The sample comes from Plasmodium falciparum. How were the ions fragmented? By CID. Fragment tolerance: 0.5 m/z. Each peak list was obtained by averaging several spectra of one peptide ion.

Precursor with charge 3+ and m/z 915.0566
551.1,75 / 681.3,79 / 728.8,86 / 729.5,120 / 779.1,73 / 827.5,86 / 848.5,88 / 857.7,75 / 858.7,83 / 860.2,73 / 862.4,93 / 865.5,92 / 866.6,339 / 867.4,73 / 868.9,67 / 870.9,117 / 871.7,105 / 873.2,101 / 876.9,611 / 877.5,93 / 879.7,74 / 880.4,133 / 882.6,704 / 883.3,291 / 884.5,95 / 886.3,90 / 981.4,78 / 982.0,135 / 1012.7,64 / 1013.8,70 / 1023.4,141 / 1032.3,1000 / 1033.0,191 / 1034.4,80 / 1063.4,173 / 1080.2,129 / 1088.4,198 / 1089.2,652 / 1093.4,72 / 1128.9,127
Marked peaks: 728.8 = y13(2+); 860.2 = y15(2+); 981.4 = y17(2+); 1032.3 = y18(2+); 1088.4 = y19(2+); 848.5 = y22(3+); 681.3 = b6; 882.6 = p-98(3+)
Interpretation: C[+39.9949]GS[+79.9663]TVITDQYVSGQDNSEHVVQEK
Confidence: 0.55
Other candidates: C[+39.9949]GST[+79.9663]VITDQYVSGQDNSEHVVQEK (0.30)
Same sequence; the site is what is uncertain.
Organism: Plasmodium falciparum